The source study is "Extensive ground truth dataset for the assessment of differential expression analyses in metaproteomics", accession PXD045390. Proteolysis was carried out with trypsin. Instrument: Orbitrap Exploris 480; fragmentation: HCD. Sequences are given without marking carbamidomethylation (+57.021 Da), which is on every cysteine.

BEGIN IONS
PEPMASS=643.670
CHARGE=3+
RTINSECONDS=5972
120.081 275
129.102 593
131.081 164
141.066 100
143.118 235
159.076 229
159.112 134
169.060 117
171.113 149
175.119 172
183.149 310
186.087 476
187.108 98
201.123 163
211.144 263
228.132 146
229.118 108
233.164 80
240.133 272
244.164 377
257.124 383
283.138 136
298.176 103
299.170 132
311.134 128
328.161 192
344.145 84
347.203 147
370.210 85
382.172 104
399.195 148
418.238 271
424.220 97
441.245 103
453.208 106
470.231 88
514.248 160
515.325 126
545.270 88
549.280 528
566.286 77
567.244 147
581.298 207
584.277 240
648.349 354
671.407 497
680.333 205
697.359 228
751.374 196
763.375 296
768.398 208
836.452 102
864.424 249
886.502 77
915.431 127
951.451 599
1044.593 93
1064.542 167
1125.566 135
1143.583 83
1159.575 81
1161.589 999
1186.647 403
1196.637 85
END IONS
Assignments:
ion	m/z
y(1)+ +R	175.119
y(3)+ +AT	347.203
y(4)+ +A	418.238
y(5)+ +M	549.280
y(6)+ +V	648.349
y(7)+ +D	763.375
y(8)+ +T	864.424
y(9)+ +S	951.451
y(10)+ +L	1064.542
y(11)+ +P	1161.589
y(11)++	581.298
b(2)+ +AN	186.087
b(3)+ +A	257.124
b(4)+ +A	328.161
b(5)+ +A	399.195
b(6)+ +A	470.231
b(7)+ +N	584.277
b(8)+ +L	697.359
b(9)+ +A	768.398
y(11)-H2O+	1143.583
b(2)-NH3+	169.060
b(4)-NH3+	311.134
b(5)-NH3+	382.172
b(6)-NH3+	453.208
b(7)-NH3+	567.244
b(8)-NH3+	680.333
b(9)-NH3+	751.374
int. PL-CO	183.149
int. LS	201.123
int. PL	211.144
int. NL	228.132
int. PLS	298.176
int. ANL	299.170
int. AANL	370.210
int. PLSTD	514.248
Hits: {"ANAAAANLAPLSTDVMAATR": "99%"}
Modifications: none
Formula: C80H137N25O28S
Bond coverage: 17 of 19
Precursor neutral mass: 1927.988 Da